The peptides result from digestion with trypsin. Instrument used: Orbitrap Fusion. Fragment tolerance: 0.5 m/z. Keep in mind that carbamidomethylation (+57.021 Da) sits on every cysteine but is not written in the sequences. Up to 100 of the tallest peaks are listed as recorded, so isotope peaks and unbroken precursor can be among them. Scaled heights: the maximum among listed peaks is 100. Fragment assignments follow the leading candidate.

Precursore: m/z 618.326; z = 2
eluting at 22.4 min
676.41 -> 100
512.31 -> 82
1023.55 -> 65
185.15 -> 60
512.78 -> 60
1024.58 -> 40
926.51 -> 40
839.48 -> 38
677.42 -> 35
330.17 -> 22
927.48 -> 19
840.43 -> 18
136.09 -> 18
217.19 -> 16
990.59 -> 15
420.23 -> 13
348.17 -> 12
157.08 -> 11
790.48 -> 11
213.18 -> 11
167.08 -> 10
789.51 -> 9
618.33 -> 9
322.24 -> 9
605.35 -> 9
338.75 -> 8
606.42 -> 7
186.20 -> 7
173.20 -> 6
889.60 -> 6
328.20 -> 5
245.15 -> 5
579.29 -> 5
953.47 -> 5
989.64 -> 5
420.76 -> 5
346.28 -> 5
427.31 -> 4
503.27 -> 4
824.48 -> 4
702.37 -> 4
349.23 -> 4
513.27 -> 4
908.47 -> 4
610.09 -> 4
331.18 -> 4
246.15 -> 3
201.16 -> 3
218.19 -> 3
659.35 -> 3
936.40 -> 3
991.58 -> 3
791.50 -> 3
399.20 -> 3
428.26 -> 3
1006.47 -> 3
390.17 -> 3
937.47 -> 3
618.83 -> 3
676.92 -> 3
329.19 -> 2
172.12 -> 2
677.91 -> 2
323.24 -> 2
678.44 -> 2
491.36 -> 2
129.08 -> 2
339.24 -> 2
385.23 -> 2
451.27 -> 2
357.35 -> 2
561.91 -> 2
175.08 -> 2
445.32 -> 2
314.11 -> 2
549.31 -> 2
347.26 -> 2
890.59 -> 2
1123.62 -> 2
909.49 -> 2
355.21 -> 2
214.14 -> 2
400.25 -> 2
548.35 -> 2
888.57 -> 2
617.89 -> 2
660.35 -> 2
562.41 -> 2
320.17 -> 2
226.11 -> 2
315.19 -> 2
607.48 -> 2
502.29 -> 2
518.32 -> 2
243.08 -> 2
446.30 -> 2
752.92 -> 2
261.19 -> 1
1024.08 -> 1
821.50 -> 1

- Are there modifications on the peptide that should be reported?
  None.

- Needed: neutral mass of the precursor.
  Neutral mass: 1234.637 Da; formula: (m/z − 1.00728) × 2.

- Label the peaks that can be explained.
  175.08 is y1 +R | 322.24 is y2 +F | 451.27 is y3 +E | 579.29 is y4 +Q | 676.41 is y5 +P | 338.75 is y5++ | 839.48 is y6 +Y | 420.23 is y6++ | 926.51 is y7 +S | 1023.55 is y8 +P | 512.31 is y8++ | 561.91 is y9++ +V | 213.18 is b2 +LV | 157.08 is y1-H2O | 659.35 is y5-NH3 | 908.47 is y7-H2O | 185.15 is a2 | 136.09 is imm Y | 660.35 is y5-NH3 iso1 | 840.43 is y6 iso1 | 927.48 is y7 iso1

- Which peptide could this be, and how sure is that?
  #1 LVPSYPQEFR - 99%

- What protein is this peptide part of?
  Orotate phosphoribosyltransferase (pyrE, A9A401), residues 38 to 47.

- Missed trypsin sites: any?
  It has none.

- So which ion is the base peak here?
  Assignment for m/z 676.41: y5, i.e. the last 5 residues (PQEFR), charge 1+.